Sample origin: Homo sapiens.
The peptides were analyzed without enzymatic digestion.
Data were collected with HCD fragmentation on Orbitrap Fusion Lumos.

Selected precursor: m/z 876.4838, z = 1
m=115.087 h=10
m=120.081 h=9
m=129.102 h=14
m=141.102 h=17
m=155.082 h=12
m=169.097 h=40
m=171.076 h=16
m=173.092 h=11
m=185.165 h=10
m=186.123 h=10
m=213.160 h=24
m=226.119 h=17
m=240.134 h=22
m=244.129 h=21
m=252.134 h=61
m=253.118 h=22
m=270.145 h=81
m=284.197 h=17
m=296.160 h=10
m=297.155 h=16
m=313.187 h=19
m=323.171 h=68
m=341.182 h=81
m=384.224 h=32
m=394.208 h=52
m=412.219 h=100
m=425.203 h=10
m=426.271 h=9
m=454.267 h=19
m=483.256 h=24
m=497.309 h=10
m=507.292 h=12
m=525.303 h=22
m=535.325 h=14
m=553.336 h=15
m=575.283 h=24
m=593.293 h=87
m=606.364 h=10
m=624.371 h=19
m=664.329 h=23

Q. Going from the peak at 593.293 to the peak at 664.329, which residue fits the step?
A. They sit 71.036 apart, and that matches alanine (A) (residue mass 71.037).

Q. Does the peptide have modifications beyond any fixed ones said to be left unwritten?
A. No modification to report.

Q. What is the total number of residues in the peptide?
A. 9 residues.

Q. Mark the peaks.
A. 253.118 y2 +AY, 425.203 y4 +TA, 593.293 y6 +PA, 664.329 y7 +A, 213.160 b2 +LV, 284.197 b3 +A, 553.336 b6 +PAT, 624.371 b7 +A, 575.283 y6-H2O, 535.325 b6-H2O, 606.364 b7-H2O, 185.165 a2, 226.119 int. ATA-H2O, 240.134 int. APA, 244.129 int. ATA, 252.134 int. PAT-H2O, 270.145 int. PAT, 341.182 int. APAT, 412.219 int. PATAA

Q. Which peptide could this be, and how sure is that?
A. LVAPATAAY
Confidence: 99%

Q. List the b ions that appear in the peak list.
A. b2, b3, b6 and b7.